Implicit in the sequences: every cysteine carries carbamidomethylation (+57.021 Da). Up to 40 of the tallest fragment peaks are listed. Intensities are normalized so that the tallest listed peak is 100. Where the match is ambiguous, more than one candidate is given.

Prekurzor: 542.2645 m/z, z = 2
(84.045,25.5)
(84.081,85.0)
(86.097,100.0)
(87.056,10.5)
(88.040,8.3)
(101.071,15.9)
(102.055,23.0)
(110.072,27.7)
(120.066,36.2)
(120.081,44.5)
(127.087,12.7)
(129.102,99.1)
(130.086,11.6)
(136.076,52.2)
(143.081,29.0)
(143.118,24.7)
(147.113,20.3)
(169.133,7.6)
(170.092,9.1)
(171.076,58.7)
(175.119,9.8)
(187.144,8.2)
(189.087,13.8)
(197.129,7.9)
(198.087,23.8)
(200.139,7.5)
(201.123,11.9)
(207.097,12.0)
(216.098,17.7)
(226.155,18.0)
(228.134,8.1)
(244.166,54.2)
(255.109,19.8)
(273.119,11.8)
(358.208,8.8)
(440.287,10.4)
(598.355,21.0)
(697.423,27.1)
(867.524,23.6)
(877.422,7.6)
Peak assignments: 120.066 (y1), 207.097 (y2), 877.422 (b7), 102.055 (y1-H2O), 189.087 (y2-H2O), 84.045 (immonium E-H2O), 84.081 (immonium K-NH3), 86.097 (immonium L/I), 88.040 (immonium D), 136.076 (immonium Y)
Top candidate: KLIDEYDST
ID confidence: 0.45
Precursor neutral mass: 1082.514 Da

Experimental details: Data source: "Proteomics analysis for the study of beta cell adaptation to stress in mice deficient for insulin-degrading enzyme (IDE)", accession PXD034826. Sample origin: Mus musculus. Conditions of this sample: strain: NOD; material: pancreatic islets. Enzymatic digestion was performed using trypsin. MS/MS acquired on timsTOF. Processing: isotope clusters collapsed and converted to charge 1; other peaks left as measured.